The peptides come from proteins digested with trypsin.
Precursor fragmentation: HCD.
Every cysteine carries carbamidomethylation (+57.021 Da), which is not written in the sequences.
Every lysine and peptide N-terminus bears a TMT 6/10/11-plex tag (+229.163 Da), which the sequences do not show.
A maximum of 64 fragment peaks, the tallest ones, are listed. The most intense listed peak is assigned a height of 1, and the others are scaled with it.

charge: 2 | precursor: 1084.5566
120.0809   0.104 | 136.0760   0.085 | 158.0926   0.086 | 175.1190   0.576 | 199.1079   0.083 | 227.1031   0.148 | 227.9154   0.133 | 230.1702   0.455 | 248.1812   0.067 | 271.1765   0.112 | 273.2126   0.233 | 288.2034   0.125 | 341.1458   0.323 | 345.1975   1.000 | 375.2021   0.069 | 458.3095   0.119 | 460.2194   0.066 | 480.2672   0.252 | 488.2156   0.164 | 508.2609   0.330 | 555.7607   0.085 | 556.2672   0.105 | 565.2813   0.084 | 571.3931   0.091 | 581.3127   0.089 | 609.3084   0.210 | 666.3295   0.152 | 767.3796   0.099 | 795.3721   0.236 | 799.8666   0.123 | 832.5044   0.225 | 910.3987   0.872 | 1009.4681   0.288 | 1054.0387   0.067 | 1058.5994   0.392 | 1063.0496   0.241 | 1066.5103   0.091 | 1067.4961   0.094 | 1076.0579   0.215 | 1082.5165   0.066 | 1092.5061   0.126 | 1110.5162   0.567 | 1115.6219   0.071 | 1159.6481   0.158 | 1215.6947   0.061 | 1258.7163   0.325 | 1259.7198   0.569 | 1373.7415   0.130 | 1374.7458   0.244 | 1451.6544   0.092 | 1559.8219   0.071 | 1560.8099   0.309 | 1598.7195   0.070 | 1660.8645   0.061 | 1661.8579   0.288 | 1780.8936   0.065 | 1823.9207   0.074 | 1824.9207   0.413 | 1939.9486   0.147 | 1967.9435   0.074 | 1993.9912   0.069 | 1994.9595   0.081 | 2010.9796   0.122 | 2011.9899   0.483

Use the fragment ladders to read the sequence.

The neutral mass of the precursor (m/z 1084.5566, 2+) is 2167.099 Da.

y ladder, starting at 19.018 for water plus a proton, read from the C-terminus:
y1 175.1190: +156.1012 = R
y2 288.2034: +113.0844 = L/I
y4 458.3095: +170.1061 = possibly A + V, or G + L/I
y5 571.3931: +113.0836 = L/I
y7 832.5044: +261.1113 = possibly F + N
y9 1058.5994: +226.0950 = possibly E + P
y10 1159.6481: +101.0487 = T
y11 1258.7163: +99.0682 = V
y12 1373.7415: +115.0252 = D
y? 1660.8645: +287.1230 = possibly M + R, or T + W
y? 1823.9207: +163.0562 = Y
Between the last y ion and the whole peptide (MH+): 344.19 = D with the terminal +229.16

b ladder as read from the N-terminus, with a proton (1.007) as the base:
b1 345.1975: +344.1902 = D with the terminal +229.16
b2 508.2609: +163.0634 = Y
b3 609.3084: +101.0475 = T
b4 666.3295: +57.0211 = G
b5 795.3721: +129.0426 = E
b6 910.3987: +115.0266 = D
b7 1009.4681: +99.0694 = V
b8 1110.5162: +101.0481 = T
b? 1993.9912: +883.4750 = residues left unassigned
End of the b ladder to MH+ - H2O: 156.10 = R

From these steps alone: DYTGEDVT[226.0950 Da][261.1113 Da]L[170.1061 Da]LR. L is written for L/I.

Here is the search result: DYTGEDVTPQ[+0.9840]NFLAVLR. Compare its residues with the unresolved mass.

226.0950 Da is PQ[+0.9840], whose residues add up to 226.095.
261.1113 Da is NF, whose residues add up to 261.111.
170.1061 Da is AV, whose residues add up to 170.106.
Total: 2167.100 Da calculated, 2167.099 Da from the precursor.

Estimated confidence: 0.95
Peak identities:
mz,ion
175.1190,y1
288.2034,y2
458.3095,y4
571.3931,y5
832.5044,y7
1058.5994,y9
1159.6481,y10
1258.7163,y11
1373.7415,y12
1660.8645,y15
1823.9207,y16
345.1975,b1
508.2609,b2
609.3084,b3
666.3295,b4
795.3721,b5
910.3987,b6
1009.4681,b7
1110.5162,b8
1993.9912,b16
158.0926,y1-NH3
271.1765,y2-NH3
1092.5061,b8-H2O
480.2672,a2
581.3127,a3
767.3796,a5
1082.5165,a8
199.1079,int TP
227.1031,int PQ[+0.9840]
341.1458,int PQ[+0.9840]N
375.2021,int NFL
488.2156,int PQ[+0.9840]NF
120.0809,immonium F
136.0760,immonium Y
230.1702,tag ion